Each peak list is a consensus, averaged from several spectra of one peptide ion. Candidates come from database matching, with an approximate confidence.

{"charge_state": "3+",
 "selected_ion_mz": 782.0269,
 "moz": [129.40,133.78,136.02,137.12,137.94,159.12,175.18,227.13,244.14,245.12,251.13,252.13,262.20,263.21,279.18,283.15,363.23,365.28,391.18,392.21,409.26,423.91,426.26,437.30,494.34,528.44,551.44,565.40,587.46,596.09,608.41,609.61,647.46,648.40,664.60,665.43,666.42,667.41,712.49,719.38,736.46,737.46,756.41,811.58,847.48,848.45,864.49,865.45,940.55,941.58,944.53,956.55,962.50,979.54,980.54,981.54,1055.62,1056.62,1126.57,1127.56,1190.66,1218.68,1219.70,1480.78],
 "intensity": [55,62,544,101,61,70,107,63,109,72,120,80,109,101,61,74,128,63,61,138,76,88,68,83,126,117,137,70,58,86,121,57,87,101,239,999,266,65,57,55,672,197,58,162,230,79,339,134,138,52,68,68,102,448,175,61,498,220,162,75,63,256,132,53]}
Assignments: [(136.02, "imm. Y"), (159.12, "a2"), (175.18, "y1"), (244.14, "y2-H2O"), (262.20, "y2"), (363.23, "y3"), (409.26, "a4"), (437.30, "b4"), (494.34, "y4"), (528.44, "b9++"), (551.44, "b5"), (608.41, "y5"), (609.61, "y5 13C"), (647.46, "b6-NH3 or y6-H2O"), (648.40, "y6-NH3"), (664.60, "b6"), (665.43, "y6"), (666.42, "y6 13C"), (719.38, "y7-NH3"), (736.46, "y7"), (737.46, "y7 13C"), (811.58, "b7"), (847.48, "y8-NH3"), (848.45, "y8-NH3 13C"), (864.49, "y8"), (865.45, "y8 13C"), (940.55, "b8"), (941.58, "b8 13C"), (962.50, "y9-NH3"), (979.54, "y9"), (980.54, "y9 13C"), (1055.62, "b9"), (1056.62, "b9 13C"), (1126.57, "y10"), (1127.56, "y10 13C"), (1218.68, "b10"), (1219.70, "b10 13C"), (1480.78, "b12")]
Matches:
1. VSLHNLFEDYFDQAGNMTSR (prob. 99%)
Mods: none; Monoisotopic mass: 2343.0590 Da; Matched intensity: 80%; Order taken from the database: V1-H4

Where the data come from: The biological material was derived from Zea mays. The method of fragmentation was HCD. Fragment masses are of low resolution, good to about 0.5 m/z.